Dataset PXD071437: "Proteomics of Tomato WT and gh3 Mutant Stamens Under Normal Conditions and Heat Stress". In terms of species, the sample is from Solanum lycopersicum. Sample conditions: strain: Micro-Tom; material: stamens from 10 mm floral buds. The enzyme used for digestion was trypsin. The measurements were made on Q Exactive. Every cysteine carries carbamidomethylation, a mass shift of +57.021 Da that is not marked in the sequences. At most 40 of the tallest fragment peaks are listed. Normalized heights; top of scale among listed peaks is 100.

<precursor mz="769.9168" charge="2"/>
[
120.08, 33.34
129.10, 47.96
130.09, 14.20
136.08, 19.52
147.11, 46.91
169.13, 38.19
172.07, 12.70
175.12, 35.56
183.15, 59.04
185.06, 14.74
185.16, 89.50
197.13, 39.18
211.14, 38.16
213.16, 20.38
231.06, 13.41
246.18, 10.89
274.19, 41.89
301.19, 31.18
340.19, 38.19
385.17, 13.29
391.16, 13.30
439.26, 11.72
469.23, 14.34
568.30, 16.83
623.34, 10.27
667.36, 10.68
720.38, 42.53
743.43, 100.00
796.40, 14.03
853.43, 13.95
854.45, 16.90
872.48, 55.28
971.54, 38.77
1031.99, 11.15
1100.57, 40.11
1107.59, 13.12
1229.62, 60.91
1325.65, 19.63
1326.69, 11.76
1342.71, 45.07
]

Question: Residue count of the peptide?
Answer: A total of 14 residues.

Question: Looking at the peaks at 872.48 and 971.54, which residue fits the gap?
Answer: The step is 99.06; valine (V) has residue mass 99.07 and matches it.

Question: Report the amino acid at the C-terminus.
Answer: Lysine [K].

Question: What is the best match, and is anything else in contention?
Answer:
1. VPLEEVEPASEIVK, probability 99%

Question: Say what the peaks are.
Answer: y7 743.43 | int IV-CO 185.16 | y11 1229.62 | int PL-CO 183.15 | y8 872.48 | y1-H2O 129.10 | y1 147.11 | y12 1342.71 | y13(2+) 720.38 | y10 1100.57 | b2 197.13 | y9 971.54 | a2 169.13 | int PLE 340.19 | int PL 211.14 | int IV 213.16 | y8-H2O 854.45 | b5 568.30 | int PLEE 469.23 | y1-NH3 130.09 | b7 796.40 | int EPAS 385.17 | b4 439.26 | y2 246.18 | b6 667.36